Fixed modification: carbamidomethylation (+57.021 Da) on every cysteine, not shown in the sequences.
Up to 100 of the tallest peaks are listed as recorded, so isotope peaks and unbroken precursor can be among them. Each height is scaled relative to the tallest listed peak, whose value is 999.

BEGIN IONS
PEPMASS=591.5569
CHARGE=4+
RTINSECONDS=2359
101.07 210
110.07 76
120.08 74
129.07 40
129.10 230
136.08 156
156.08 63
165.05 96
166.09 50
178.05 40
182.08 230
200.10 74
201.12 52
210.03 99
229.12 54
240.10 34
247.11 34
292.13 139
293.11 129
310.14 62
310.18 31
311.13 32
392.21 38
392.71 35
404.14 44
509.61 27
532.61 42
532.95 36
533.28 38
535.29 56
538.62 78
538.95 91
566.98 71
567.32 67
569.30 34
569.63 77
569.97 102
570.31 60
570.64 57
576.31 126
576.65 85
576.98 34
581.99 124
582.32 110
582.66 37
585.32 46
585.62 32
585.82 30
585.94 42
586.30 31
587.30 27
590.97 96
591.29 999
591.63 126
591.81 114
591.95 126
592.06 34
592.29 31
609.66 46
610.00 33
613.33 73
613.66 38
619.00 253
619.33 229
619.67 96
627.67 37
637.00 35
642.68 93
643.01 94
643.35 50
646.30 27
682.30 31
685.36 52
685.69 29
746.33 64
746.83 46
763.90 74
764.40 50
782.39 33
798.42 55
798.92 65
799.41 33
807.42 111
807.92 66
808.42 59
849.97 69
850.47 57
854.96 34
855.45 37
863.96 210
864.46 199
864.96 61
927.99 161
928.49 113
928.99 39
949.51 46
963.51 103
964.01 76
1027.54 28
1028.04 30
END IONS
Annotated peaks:
ion	m/z
y1	182.08
y2	310.14
b13^2	763.90
b13^3	509.61
b14^2	807.42
b14^3	538.62
b15^2	863.96
b15^3	576.31
b16^2	927.99
b16^3	619.00
b17^2	963.51
b17^3	642.68
b18^2	1027.54
b18^3	685.36
y2-H2O	292.13
y2-NH3	293.11
b14-H2O^2	798.42
b15-H2O^2	854.96
Q immonium	101.07
Y immonium	136.08
b14^3 iso1	538.95
b15^3 iso1	576.65
b15^3 iso2	576.98
b16^3 iso1	619.33
b16^3 iso2	619.67
b17^3 iso1	643.01
b17^3 iso2	643.35
b18^3 iso1	685.69
b13^2 iso1	764.40
b14-H2O^2 iso1	798.92
b14^2 iso1	807.92
b14^2 iso2	808.42
b15-H2O^2 iso1	855.45
b15^2 iso1	864.46
b15^2 iso2	864.96
b16^2 iso1	928.49
b16^2 iso2	928.99
b17^2 iso1	964.01
b18^2 iso1	1028.04
Sequence: KAKASQRRQDLEDSLQAQQY
Est. probability: 90%
Mods: none
Error: -0.2 ppm
Share of listed intensity explained: 46%
Cleavages seen: 7 of 19
Taxon: Homo sapiens
Precursor neutral mass: 2362.198 Da

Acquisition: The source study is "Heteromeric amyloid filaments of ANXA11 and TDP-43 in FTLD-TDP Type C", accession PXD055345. Sample origin: Homo sapiens. Conditions of this sample: material: prefrontal cortex, sarkosyl-insoluble filament extract; clinical group: FTLD-TDP type C; extract: sarkosyl-insoluble, chymotrypsin digest; fraction: 2. Enzymatic digestion was performed using chymotrypsin. The instrument in this experiment was Q Exactive Plus; ions were fragmented by HCD.